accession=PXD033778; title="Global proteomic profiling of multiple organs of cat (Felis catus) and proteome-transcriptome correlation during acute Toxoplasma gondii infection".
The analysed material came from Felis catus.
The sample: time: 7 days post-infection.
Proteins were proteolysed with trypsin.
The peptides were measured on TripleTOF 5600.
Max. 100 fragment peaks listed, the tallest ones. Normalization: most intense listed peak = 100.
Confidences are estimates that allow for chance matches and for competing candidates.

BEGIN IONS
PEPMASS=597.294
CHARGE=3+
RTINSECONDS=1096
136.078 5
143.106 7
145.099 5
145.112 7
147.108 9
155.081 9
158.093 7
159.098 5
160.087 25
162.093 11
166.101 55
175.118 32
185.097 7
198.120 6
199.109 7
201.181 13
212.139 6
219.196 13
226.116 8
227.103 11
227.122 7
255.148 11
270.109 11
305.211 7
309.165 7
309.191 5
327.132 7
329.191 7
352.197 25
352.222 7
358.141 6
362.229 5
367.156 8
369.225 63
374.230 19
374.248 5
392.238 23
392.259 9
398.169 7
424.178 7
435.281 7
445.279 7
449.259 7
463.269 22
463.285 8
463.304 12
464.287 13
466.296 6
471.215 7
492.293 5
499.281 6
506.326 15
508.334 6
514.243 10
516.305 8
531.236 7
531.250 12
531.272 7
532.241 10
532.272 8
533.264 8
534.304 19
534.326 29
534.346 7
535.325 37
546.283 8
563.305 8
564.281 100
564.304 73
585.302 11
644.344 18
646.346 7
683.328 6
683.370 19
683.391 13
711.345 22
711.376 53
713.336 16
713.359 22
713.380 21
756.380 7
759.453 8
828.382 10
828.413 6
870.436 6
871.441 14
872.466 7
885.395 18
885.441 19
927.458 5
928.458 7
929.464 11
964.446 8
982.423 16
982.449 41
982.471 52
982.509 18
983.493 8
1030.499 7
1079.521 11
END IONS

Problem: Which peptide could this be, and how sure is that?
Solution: (+304.21)-SGDFPPGDGASEPPR
Assignment confidence: 99%
Competing matches: none

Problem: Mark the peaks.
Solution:
y1-17	158.093
y1	175.118
y2-17	255.148
internal-PGD	270.109
tag ion	305.211
y3-17	352.197
y3	369.225
b1	392.238
internal-PGDGA	398.169
internal-PPGDG	424.178
b2	449.259
y11-18^2	531.250
b3-18	546.283
b3	564.304
y5	585.302
y7	713.359
y8	828.382
y9	885.395
y10-18	964.446
y10	982.449
y11	1079.521

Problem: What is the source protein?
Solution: Adhesion G protein-coupled receptor L1 (ADGRL1, A0ABI7Z6M1), residues 1255 to 1269.

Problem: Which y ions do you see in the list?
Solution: y1, y3, y5, y7, y8, y9, y10 and y11.

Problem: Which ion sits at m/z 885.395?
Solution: m/z 885.395 is identified as y9, representing the last 9 residues (GDGASEPPR), charge 1+.